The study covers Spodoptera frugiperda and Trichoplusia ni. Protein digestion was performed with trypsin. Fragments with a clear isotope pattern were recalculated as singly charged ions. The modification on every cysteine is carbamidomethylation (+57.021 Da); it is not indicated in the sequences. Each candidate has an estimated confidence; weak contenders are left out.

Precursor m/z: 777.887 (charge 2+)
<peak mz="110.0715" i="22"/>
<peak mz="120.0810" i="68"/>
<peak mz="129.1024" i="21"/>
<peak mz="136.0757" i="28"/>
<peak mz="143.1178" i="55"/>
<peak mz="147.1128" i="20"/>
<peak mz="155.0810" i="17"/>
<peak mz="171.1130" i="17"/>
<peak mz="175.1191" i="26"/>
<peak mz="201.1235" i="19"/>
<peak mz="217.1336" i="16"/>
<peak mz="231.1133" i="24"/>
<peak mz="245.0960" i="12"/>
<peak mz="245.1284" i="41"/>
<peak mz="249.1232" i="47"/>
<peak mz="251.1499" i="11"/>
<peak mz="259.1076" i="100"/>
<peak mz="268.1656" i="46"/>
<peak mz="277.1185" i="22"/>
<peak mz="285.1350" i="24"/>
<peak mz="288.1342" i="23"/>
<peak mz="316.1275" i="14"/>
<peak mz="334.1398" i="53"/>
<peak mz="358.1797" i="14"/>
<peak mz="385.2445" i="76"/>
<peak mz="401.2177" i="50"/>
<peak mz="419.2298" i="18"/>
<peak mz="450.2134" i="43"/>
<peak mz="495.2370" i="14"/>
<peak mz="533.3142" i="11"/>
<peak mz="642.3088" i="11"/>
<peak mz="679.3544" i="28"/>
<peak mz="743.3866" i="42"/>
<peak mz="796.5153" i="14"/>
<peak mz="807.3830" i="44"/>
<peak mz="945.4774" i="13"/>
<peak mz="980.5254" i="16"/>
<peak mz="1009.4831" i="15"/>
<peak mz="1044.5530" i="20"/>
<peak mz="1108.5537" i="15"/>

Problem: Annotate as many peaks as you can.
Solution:
H immonium	110.0715
F immonium	120.0810
a2	249.1232
b2-H2O	259.1076
b2	277.1185
b3-H2O	316.1275
b3	334.1398
internal PM(ox)L	358.1797
y3	450.2134
internal PM(ox)LH	495.2370
internal PM(ox)LHF	642.3088
y6-CH4SO	743.3866
y6	807.3830
y8-CH4SO	945.4774
y8	1009.4831
y9-CH4SO	1044.5530
y9	1108.5537

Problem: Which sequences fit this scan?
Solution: {"EFGIVTTPM(ox)LHFF": "95%"}

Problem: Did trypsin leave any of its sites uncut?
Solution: No missed cleavages.

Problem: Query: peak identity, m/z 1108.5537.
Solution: mz=1108.5537; ion=y9; description=the last 9 residues (VTTPMLHFF), charge 1+

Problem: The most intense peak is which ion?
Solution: The ion observed at m/z 259.1076 is b2-H2O. It represents the first 2 residues (EF), charge 1+ after loss of water.

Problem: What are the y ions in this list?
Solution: y3, y6, y8 and y9.